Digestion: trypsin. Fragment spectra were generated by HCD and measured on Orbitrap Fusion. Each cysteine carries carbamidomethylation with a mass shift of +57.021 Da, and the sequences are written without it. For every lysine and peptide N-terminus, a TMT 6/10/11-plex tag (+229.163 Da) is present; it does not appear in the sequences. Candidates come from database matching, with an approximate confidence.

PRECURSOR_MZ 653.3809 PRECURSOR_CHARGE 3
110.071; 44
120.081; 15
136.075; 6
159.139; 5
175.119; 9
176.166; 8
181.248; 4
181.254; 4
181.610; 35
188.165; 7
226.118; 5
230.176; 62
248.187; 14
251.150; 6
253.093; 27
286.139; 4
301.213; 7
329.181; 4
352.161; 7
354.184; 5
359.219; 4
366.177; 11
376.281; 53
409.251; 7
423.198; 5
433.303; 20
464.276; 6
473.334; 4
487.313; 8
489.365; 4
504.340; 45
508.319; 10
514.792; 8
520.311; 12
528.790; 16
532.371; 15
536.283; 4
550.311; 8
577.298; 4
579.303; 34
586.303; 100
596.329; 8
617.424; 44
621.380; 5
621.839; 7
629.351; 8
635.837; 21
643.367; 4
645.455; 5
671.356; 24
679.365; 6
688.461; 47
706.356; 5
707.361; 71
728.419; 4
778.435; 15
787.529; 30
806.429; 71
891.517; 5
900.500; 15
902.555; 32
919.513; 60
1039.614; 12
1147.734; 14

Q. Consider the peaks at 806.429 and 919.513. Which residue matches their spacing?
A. gap=113.084; residue=leucine or isoleucine (L/I); residue mass=113.084

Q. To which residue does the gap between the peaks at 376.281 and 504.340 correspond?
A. The difference is 128.059, which corresponds to glutamine (Q), residue mass 128.059.

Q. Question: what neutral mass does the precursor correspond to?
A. 1957.121 Da. Working: subtract the proton mass 1.00728 from the m/z, then multiply by 3.

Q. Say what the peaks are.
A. {"376.281": "y1 +K", "504.340": "y2 +Q", "617.424": "y3 +I", "688.461": "y4 +A", "787.529": "y5 +V", "902.555": "y6 +D", "1039.614": "y7 +H", "520.311": "y7++", "301.213": "b1 +A", "464.276": "b2 +Y", "579.303": "b3 +D", "707.361": "b4 +Q", "806.429": "b5 +V", "919.513": "b6 +L", "528.790": "b7++ +H", "586.303": "b8++ +D", "635.837": "b9++ +V", "671.356": "b10++ +A", "487.313": "y2-NH3", "577.298": "b8-H2O++", "679.365": "a4", "778.435": "a5", "891.517": "a6", "251.150": "int LH", "253.093": "int HD", "286.139": "int DVA", "352.161": "int HDV", "366.177": "int LHD", "423.198": "int HDVA", "110.071": "H immonium", "136.075": "Y immonium"}

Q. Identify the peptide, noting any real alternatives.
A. AYDQVLHDVAIQK
Certainty: very high, 99%
Runners-up: none

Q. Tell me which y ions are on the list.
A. y1, y2, y3, y4, y5, y6 and y7.

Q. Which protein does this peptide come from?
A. 1-deoxy-D-xylulose-5-phosphate synthase (dxs, Q8XE76), residues 399 to 411.

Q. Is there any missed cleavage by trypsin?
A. Zero.

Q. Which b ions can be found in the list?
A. b1, b2, b3, b4, b5, b6, b7, b8, b9 and b10.